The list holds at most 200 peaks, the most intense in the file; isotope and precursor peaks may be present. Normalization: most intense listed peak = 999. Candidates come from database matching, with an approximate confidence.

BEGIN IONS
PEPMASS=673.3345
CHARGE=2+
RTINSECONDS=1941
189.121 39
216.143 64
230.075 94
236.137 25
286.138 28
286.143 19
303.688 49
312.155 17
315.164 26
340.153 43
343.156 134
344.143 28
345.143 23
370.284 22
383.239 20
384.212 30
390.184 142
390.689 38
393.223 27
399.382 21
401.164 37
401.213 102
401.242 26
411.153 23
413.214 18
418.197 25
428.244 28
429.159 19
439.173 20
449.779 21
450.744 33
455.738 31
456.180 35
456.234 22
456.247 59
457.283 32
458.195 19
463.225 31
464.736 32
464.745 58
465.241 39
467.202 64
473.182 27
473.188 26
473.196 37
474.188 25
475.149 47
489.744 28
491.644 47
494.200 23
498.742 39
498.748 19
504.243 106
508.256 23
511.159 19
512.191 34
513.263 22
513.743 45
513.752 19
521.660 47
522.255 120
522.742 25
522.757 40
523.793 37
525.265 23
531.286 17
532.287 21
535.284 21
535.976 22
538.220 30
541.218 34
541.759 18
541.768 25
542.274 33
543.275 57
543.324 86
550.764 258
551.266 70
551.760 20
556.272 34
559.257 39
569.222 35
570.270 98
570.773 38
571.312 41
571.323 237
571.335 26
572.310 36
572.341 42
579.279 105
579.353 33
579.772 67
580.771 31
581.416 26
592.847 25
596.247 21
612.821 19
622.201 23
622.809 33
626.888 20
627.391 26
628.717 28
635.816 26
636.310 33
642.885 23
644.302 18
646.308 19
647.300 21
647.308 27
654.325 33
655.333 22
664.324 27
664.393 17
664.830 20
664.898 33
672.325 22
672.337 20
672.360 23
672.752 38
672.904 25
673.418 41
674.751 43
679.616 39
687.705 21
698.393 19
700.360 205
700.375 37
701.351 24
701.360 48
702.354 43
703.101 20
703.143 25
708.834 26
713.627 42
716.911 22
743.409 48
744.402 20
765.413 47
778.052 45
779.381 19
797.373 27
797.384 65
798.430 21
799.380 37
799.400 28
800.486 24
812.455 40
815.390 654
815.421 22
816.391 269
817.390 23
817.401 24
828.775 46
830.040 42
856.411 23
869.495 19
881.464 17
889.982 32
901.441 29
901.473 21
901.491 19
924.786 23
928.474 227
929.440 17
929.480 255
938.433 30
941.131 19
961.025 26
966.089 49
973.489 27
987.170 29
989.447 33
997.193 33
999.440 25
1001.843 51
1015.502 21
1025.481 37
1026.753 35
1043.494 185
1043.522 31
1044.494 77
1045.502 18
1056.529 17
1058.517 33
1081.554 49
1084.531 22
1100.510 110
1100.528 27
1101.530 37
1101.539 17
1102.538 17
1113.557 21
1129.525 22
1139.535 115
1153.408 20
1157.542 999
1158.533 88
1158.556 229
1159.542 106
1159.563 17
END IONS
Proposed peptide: [Acetyl]-TTRGLEDLDGGLG [99%]
Mods: acetylation on the N-terminus
Formula: C55H92N16O23
Monoisotopic mass: 1344.6521 Da
Precursor error: +1.7 ppm
Share of listed intensity explained: 48%
Taxon: Mus musculus
Stretches of unproven order: T1-R3, G4-L5
Peaks accounted for:
y2 +LG	189.12
y5 +DGG	418.20
y6 +L	531.29
y7 +D	646.31
b3 +[Acetyl]-TTR	401.21
b5 +GL	571.32
b6 +E	700.36
b7 +D	815.39
b8 +L	928.47
b8(2+)	464.75
b9 +D	1043.49
b9(2+)	522.26
b10 +G	1100.53
b10(2+)	550.76
b11 +G	1157.54
b11(2+)	579.28
b12(2+) +L	635.82
y6-H2O	513.26
y11-NH3	1084.53
y11-H2O(2+)	542.27
b7-H2O	797.38
b8-H2O(2+)	455.74
b8-NH3(2+)	456.23
b9-H2O	1025.48
b9-NH3(2+)	513.74
b10-H2O(2+)	541.76
b11-H2O	1139.54
b11-H2O(2+)	570.27
a5	543.32
a9	1015.50
parent-H2O(2+)	664.32
internal-LDG	286.14
internal-DLD	344.14
internal-DLDG	401.16
internal-EDLD	473.19
b9(2+) isotope	522.76
b10(2+) isotope	551.27
b11-H2O(2+) isotope	570.77
parent-H2O(2+) isotope	664.83
b6 isotope	701.36
b7 isotope	816.39
b7 2nd isotope	817.39
b7 2nd isotope	817.40
b8 isotope	929.48
b9 isotope	1044.49
b9 2nd isotope	1045.50
b10 isotope	1101.54
b10 2nd isotope	1102.54

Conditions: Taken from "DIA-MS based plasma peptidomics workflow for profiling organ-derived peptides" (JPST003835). Taxonomy: Mus musculus. Recorded for this sample: material: muscle; extract: endogenous peptide extract. The workflow contained no protease digestion step. The spectra were recorded on timsTOF HT.